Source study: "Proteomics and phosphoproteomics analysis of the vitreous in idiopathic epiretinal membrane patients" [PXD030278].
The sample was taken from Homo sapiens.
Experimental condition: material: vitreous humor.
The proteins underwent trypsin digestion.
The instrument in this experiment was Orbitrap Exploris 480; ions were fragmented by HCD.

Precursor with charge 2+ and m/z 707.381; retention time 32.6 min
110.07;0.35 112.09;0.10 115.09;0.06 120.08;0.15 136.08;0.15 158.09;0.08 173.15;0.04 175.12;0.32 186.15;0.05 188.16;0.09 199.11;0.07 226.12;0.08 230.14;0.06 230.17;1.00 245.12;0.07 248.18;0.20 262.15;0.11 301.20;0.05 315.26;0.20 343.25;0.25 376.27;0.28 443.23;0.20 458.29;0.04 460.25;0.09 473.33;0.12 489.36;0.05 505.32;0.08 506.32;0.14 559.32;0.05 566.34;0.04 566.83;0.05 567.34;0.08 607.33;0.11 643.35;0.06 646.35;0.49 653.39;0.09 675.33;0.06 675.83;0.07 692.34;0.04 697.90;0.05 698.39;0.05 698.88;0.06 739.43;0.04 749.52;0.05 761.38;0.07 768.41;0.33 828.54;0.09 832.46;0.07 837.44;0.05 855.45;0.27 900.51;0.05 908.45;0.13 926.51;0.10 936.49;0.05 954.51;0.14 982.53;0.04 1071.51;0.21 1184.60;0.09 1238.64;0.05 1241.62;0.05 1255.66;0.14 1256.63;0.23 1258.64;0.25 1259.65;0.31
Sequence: (+229.16)-LYFDSVPTSR
ID confidence: confident, 99%
Also possible: none in contention
Mods: a TMT 6/10/11-plex tag on the N-terminus | Theoretical neutral mass: 1412.7503 Da | Bonds covered: 8 of 9 | Observed mass: 1412.747 Da
Peak labels:
  112.09 imm. R-17
  120.08 imm. F
  136.08 imm. Y
  158.09 y1-17
  175.12 y1
  199.11 int. PT
  230.17 whole tag
  245.12 y2-17
  262.15 y2
  315.26 a1
  343.25 b1
  443.23 y4-17
  460.25 y4
  506.32 b2
  559.32 y5
  646.35 y6
  653.39 b3
  761.38 y7
  768.41 b4
  837.44 b5-18
  855.45 b5
  908.45 y8
  954.51 b6
  1071.51 y9